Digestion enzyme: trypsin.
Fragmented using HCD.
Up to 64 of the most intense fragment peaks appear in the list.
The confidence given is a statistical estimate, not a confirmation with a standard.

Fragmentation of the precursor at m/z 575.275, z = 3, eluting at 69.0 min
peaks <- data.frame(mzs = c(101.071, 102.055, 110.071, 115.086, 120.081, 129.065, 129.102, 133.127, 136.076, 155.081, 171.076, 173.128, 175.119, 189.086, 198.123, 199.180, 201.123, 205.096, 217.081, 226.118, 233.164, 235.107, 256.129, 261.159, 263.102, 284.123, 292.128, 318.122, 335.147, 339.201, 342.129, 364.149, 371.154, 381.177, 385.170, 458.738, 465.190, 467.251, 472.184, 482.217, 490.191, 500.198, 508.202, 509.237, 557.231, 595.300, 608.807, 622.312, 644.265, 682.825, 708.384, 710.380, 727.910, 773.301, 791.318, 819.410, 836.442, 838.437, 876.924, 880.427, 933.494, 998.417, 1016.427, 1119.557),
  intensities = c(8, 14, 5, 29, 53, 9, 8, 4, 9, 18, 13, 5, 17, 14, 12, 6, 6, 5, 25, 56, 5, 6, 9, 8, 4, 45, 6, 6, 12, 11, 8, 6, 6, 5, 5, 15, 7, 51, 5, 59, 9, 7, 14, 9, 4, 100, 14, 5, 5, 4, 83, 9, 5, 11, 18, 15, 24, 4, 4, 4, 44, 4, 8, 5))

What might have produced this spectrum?
TDFGSPGEPQIIFC(cam)R (99%)

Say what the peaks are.
101.071: imm Q, 102.055: imm E, 120.081: imm F, 155.081: int(PG), 175.119: y1, 189.086: a2, 198.123: int(PQ-CO), 205.096: int(FG), 217.081: b2, 226.118: int(PQ), 233.164: int(IF-CO), 235.107: int(DF-CO), 261.159: int(IF), 263.102: int(DF), 284.123: int(PGE), 292.128: int(FGS), 318.122: y2-NH3, 335.147: y2, 339.201: int(PQI), 364.149: b3, 371.154: int(SPGE), 381.177: int(PGEP), 458.738: y7-NH3²⁺, 465.190: y3-NH3, 467.251: y7²⁺, 482.217: y3, 490.191: b5-H2O, 508.202: b5, 509.237: int(PGEPQ), 595.300: y4, 608.807: y10²⁺, 644.265: b7-H2O, 708.384: y5, 773.301: b8-H2O, 791.318: b8, 819.410: y6-NH3, 836.442: y6, 933.494: y7, 998.417: b10-H2O, 1016.427: b10, 1119.557: y9